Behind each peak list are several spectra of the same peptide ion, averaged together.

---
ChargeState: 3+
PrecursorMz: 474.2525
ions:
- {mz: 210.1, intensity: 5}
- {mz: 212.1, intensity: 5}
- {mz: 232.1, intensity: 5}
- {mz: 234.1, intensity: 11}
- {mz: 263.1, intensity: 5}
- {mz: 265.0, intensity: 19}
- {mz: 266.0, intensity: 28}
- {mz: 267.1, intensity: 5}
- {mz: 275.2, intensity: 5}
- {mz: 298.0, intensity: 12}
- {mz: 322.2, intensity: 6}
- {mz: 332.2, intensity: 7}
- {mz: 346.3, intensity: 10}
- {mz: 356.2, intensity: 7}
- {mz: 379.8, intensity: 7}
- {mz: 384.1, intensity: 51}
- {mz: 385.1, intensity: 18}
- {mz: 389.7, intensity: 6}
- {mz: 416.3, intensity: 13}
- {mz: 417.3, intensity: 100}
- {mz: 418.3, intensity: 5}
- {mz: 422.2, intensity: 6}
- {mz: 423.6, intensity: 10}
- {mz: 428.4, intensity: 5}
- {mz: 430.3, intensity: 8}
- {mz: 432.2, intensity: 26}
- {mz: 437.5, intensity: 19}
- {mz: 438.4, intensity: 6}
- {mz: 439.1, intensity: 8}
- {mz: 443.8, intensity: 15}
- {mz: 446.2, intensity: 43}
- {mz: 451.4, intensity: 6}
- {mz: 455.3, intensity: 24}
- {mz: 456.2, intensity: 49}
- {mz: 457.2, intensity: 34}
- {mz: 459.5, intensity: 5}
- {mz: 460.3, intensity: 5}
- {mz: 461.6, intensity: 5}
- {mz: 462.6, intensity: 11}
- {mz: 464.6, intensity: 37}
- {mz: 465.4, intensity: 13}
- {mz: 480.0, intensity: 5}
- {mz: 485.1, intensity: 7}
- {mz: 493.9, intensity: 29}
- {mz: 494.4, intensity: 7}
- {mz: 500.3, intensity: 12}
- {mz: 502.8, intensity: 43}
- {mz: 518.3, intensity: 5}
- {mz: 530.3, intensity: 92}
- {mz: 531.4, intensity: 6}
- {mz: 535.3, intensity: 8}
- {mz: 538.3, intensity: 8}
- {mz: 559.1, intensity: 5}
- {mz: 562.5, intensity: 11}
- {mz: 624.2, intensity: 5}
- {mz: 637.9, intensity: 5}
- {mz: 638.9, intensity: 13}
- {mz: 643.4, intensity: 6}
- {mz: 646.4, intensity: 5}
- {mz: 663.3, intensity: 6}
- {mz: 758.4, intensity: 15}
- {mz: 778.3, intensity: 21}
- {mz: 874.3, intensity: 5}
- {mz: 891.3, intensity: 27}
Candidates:
  GSYNLQDLLAQAK	99%
Intensity explained: 49%
Cleavages seen: 9 of 12
Organism: Rattus norvegicus
Residues the ladder does not order: G1-S2, Y3-N4, Q11-A12
Fragment annotation: {"y3": 346.3, "y4": 417.3, "y5": 530.3, "y6": 643.4, "y6^2": 322.2, "y7": 758.4, "y7^2": 379.8, "y8^2": 443.8, "y9^2": 500.3, "y11^2": 638.9, "b4": 422.2, "b5": 535.3, "b6": 663.3, "b6^2": 332.2, "b7": 778.3, "b7^2": 389.7, "b8": 891.3, "b8^2": 446.2, "b9^2": 502.8, "b10^2": 538.3, "b12^2": 637.9, "b9-H2O^2": 493.9, "y4+i": 418.3, "y5+i": 531.4}

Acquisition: Sample from Rattus norvegicus. Peptides were fragmented with CID. Fragment masses are of low resolution, good to about 0.5 m/z.